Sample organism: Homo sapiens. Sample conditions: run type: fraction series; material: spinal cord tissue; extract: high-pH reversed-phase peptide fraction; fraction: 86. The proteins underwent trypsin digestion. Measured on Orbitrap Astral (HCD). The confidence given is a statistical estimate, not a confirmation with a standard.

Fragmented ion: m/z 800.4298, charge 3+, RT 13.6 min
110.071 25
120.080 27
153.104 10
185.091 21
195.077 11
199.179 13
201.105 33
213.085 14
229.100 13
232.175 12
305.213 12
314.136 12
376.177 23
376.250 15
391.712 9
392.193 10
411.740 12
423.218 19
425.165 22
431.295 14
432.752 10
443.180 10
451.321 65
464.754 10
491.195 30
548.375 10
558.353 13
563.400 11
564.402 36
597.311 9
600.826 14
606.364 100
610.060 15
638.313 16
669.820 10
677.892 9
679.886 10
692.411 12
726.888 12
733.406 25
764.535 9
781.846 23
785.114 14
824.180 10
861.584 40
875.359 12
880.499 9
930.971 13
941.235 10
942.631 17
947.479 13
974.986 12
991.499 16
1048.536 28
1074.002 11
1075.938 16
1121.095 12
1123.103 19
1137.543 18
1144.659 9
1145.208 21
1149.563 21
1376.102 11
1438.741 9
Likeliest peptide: [Acetyl]-MK[TMTpro]PDETPMFDPSLLK[TMTpro]
Estimated probability: 98%
Next best: none in contention
Chemical formula: C96[13C]14H177N19[15N]4O31S2 | Calculated mass: 2398.2773 Da | Explained intensity: 34% | Taxon: Homo sapiens | Observed mass: 2398.268 Da
Annotated peaks:
* 120.080 = imm. F
* 431.295 = y5^2
* 443.180 = internal PDET
* 451.321 = y1
* 491.195 = internal PMFD
* 564.402 = y2
* 606.364 = b2
* 764.535 = y4
* 861.584 = y5
* 947.479 = b5
* 974.986 = b14^2
* 1048.536 = b6